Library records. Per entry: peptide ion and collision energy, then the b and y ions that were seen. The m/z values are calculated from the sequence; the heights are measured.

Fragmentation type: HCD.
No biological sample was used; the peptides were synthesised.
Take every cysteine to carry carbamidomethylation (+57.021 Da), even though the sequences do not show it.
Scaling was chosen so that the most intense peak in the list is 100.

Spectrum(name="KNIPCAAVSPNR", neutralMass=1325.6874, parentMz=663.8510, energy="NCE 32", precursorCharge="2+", peaks=[
    (175.119, 2, "y1"),
    (243.145, 7, "b2"),
    (356.229, 22, "b3"),
    (386.215, 2, "y3"),
    (473.247, 5, "y4"),
    (486.240, 13, "y9++"),
    (542.782, 3, "y10++"),
    (572.315, 3, "y5"),
    (643.352, 5, "y6"),
    (714.389, 5, "y7"),
    (854.455, 1, "b8"),
    (874.420, 6, "y8"),
    (941.487, 1, "b9"),
    (971.473, 100, "y9"),
    (1084.557, 9, "y10"),
    (1198.600, 8, "y11")
])

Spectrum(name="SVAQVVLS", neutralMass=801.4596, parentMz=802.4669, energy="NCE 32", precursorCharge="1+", peaks=[
    (187.108, 72, "b2"),
    (258.145, 34, "b3"),
    (386.203, 85, "b4"),
    (485.272, 100, "b5"),
    (584.340, 24, "b6")
])

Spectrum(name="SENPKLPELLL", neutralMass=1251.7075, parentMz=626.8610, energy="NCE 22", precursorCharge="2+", peaks=[
    (132.102, 6, "y1"),
    (217.082, 12, "b2"),
    (245.186, 37, "y2"),
    (331.125, 9, "b3"),
    (358.270, 3, "y3"),
    (448.230, 5, "b8++"),
    (504.772, 78, "b9++"),
    (518.824, 9, "y9++"),
    (556.273, 2, "b5"),
    (561.314, 87, "b10++"),
    (584.365, 8, "y5"),
    (669.357, 10, "b6"),
    (895.452, 22, "b8"),
    (922.597, 13, "y8"),
    (1008.536, 100, "b9"),
    (1036.640, 6, "y9"),
    (1121.620, 12, "b10")
])

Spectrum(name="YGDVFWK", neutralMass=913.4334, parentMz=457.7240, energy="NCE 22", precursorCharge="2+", peaks=[
    (147.113, 10, "y1"),
    (221.092, 26, "b2"),
    (333.192, 10, "y2"),
    (336.119, 16, "b3"),
    (480.261, 21, "y3"),
    (579.329, 15, "y4"),
    (582.256, 3, "b5"),
    (694.356, 45, "y5"),
    (751.377, 100, "y6"),
    (768.335, 3, "b6")
])

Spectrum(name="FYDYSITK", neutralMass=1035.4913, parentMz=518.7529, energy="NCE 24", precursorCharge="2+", peaks=[
    (147.113, 2, "y1"),
    (248.160, 6, "y2"),
    (311.139, 23, "b2"),
    (361.245, 2, "y3"),
    (426.166, 7, "b3"),
    (445.219, 3, "y7++"),
    (448.277, 5, "y4"),
    (611.340, 14, "y5"),
    (726.367, 100, "y6"),
    (889.430, 28, "y7")
])

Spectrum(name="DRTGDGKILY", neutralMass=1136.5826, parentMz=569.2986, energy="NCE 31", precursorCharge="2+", peaks=[
    (182.081, 15, "y1"),
    (272.135, 4, "b2"),
    (295.165, 52, "y2"),
    (365.678, 19, "b7++"),
    (373.183, 1, "b3"),
    (422.220, 100, "b8++"),
    (430.204, 3, "b4"),
    (478.762, 80, "b9++"),
    (511.785, 12, "y9++"),
    (545.231, 24, "b5"),
    (593.366, 3, "y5"),
    (602.253, 14, "b6"),
    (730.348, 52, "b7"),
    (843.432, 40, "b8"),
    (956.516, 2, "b9")
])

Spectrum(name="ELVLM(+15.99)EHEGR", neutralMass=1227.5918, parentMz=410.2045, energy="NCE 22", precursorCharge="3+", peaks=[
    (232.140, 2, "y2"),
    (243.134, 3, "b2"),
    (314.146, 3, "y5++"),
    (361.183, 1, "y3"),
    (387.664, 36, "y6++"),
    (444.206, 100, "y7++"),
    (493.740, 54, "y8++"),
    (498.242, 2, "y4"),
    (550.282, 2, "y9++"),
    (627.284, 4, "y5"),
    (774.320, 2, "y6")
])

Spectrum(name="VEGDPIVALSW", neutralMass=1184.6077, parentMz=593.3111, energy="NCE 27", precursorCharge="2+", peaks=[
    (205.097, 60, "y1"),
    (229.118, 10, "b2"),
    (292.129, 100, "y2"),
    (401.167, 5, "b4"),
    (405.213, 7, "y3"),
    (476.250, 12, "y4"),
    (611.304, 18, "b6"),
    (710.372, 26, "b7"),
    (781.409, 38, "b8"),
    (894.493, 29, "b9"),
    (981.525, 14, "b10")
])

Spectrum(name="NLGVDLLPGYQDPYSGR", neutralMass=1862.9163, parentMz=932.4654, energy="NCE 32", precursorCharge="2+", peaks=[
    (175.119, 1, "y1"),
    (228.134, 19, "b2"),
    (232.140, 1, "y2"),
    (285.156, 12, "b3"),
    (319.172, 1, "y3"),
    (384.224, 3, "b4"),
    (499.251, 5, "b5"),
    (570.259, 5, "y10++"),
    (579.289, 55, "y5"),
    (612.335, 6, "b6"),
    (694.315, 2, "y6"),
    (725.419, 3, "b7"),
    (822.374, 2, "y7"),
    (985.437, 2, "y8"),
    (1042.459, 5, "y9"),
    (1139.512, 100, "y10"),
    (1252.596, 12, "y11"),
    (1365.680, 5, "y12"),
    (1480.707, 9, "y13"),
    (1636.797, 3, "y15")
])